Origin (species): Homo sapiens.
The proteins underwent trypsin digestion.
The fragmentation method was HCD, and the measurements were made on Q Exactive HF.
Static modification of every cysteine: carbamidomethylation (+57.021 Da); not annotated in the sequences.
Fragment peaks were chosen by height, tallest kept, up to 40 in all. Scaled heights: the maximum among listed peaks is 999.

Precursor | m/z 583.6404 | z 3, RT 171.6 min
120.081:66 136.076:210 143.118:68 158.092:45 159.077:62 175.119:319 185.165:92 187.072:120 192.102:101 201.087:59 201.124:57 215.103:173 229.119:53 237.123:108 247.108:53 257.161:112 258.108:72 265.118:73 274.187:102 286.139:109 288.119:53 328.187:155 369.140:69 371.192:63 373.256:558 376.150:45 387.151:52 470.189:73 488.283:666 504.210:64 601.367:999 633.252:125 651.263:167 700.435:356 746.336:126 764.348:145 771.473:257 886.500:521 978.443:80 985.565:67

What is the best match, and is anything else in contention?
YTEGAELVDAVLDVVR, probability 99%

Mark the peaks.
immonium Y at 136.076, y1-NH3 at 158.092, int. EG-CO at 159.077, y1 at 175.119, int. EG at 187.072, int. AE at 201.087, int. LD-CO at 201.124, int. VD at 215.103, int. LD at 229.119, a2 at 237.123, b2-H2O at 247.108, y2-NH3 at 257.161, int. EGA at 258.108, b2 at 265.118, y2 at 274.187, int. VDA at 286.139, int. TEG at 288.119, int. LVD at 328.187, int. GAEL at 371.192, y3 at 373.256, b3-H2O at 376.150, int. EGAE at 387.151, y4 at 488.283, b5-H2O at 504.210, y5 at 601.367, b6-H2O at 633.252, b6 at 651.263, y6 at 700.435, b7-H2O at 746.336, b7 at 764.348, y7 at 771.473, y8 at 886.500, b9 at 978.443, y9 at 985.565

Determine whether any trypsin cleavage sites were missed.
There are none.

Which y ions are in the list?
y1, y2, y3, y4, y5, y6, y7, y8 and y9.